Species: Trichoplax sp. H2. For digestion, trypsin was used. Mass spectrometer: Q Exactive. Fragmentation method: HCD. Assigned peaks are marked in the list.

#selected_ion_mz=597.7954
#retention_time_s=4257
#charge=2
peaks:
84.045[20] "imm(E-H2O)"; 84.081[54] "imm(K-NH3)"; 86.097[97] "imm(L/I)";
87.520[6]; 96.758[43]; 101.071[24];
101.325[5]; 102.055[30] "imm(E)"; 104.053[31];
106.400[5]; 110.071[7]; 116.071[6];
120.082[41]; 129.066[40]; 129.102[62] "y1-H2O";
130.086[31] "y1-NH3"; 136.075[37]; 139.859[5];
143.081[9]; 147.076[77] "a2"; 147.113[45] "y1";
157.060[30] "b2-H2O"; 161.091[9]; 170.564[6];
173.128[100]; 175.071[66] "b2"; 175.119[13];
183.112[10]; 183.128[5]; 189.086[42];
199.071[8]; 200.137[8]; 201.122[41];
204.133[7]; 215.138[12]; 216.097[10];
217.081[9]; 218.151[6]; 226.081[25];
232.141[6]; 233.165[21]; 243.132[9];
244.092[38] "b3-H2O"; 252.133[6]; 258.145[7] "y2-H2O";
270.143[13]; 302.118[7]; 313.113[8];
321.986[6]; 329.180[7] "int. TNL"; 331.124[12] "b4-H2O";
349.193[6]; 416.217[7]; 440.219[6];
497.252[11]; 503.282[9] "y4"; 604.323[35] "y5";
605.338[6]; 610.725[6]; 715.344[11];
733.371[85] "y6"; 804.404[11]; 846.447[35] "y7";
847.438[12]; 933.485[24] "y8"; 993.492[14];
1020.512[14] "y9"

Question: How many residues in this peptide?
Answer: The peptide has 11 residues.

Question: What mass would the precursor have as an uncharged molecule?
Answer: The neutral mass is 1193.576 Da, from (m/z − 1.00728) × 2.

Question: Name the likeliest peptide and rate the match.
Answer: {"SSSSLETNLEK": 0.99}